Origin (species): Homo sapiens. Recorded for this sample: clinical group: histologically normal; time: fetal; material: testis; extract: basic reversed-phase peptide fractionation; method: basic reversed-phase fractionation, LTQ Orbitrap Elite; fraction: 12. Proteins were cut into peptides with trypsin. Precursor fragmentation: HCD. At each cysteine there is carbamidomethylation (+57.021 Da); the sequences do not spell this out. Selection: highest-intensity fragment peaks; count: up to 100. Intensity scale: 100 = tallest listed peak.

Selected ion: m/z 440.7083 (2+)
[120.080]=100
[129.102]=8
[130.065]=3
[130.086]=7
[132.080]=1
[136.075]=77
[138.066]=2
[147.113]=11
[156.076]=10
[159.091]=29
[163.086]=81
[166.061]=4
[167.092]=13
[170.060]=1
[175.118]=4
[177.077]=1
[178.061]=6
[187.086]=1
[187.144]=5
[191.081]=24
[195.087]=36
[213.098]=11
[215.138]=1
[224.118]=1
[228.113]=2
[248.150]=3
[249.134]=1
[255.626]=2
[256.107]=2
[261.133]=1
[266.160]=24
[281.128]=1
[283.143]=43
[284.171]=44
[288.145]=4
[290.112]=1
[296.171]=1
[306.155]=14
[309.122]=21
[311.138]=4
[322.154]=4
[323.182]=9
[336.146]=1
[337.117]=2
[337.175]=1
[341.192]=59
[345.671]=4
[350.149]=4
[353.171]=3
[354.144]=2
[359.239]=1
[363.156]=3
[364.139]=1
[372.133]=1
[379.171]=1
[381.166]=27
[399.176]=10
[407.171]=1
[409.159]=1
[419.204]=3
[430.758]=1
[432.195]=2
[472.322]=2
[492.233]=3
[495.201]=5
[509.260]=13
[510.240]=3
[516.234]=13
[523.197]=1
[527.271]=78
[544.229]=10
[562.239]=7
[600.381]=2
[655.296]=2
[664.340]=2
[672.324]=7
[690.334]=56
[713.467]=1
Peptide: (carb)-FYWGHK (confidence 99%)
Elemental formula: C44H53N11O9
Source protein: ATP-citrate synthase (ACLY, P53396)
Position in protein: 541-546
Organism: Homo sapiens
Residues whose order the peaks leave open: none
Annotation:
* 147.113 = y1
* 284.171 = y2
* 341.192 = y3
* 527.271 = y4
* 690.334 = y5
* 345.671 = y5(2+)
* 191.081 = b1
* 354.144 = b2
* 129.102 = y1-H2O
* 130.086 = y1-NH3
* 266.160 = y2-H2O
* 323.182 = y3-H2O
* 509.260 = y4-H2O
* 510.240 = y4-NH3
* 255.626 = y4-NH3(2+)
* 163.086 = a1
* 432.195 = p-NH3(2+)
* 167.092 = internal GH-CO
* 195.087 = internal GH
* 322.154 = internal YW-CO
* 350.149 = internal YW
* 381.166 = internal WGH
* 407.171 = internal YWG
* 544.229 = internal YWGH
* 120.080 = immonium F
* 136.075 = immonium Y
* 159.091 = immonium W